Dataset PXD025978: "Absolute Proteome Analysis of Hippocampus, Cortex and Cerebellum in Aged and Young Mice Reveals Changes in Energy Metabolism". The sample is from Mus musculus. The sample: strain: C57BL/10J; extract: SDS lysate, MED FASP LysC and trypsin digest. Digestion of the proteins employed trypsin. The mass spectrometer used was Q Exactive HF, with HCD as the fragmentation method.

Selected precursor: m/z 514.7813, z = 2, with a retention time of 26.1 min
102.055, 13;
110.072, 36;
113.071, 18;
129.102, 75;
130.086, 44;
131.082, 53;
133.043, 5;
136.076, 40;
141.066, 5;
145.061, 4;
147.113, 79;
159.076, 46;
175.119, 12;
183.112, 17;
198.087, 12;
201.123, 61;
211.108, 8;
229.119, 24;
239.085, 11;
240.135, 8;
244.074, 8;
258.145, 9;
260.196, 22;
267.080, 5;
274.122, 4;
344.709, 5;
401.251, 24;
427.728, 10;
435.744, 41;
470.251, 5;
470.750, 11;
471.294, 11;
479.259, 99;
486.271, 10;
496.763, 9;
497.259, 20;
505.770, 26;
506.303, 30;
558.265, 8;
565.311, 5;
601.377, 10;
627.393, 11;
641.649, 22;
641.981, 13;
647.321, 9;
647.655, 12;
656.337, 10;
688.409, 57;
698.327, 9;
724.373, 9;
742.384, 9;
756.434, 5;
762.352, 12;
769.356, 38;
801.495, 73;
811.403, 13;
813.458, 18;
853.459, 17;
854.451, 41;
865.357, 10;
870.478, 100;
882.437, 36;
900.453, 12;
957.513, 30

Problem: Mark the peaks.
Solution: 147.113 y1, 260.196 y2, 471.294 y4, 627.393 y5, 756.434 y6, 813.458 y7, 870.478 y8, 435.744 y8^2, 957.513 y9, 479.259 y9^2, 159.076 b2, 558.265 b6, 769.356 b8, 882.437 b9, 129.102 y1-H2O, 130.086 y1-NH3, 853.459 y8-NH3, 470.251 y9-H2O^2, 470.750 y9-NH3^2, 141.066 b2-H2O, 198.087 b3-H2O, 131.082 a2, 854.451 a9, 505.770 parent-H2O^2, 145.061 SG internal, 102.055 immonium E

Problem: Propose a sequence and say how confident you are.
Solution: ASGGERPNLK
How sure: 0.99

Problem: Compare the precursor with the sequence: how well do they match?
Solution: +6.8 ppm, based on a calculated m/z of 514.7778.

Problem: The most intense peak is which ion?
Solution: It is y8 at m/z 870.478: the last 8 residues (GGERPNLK), charge 1+.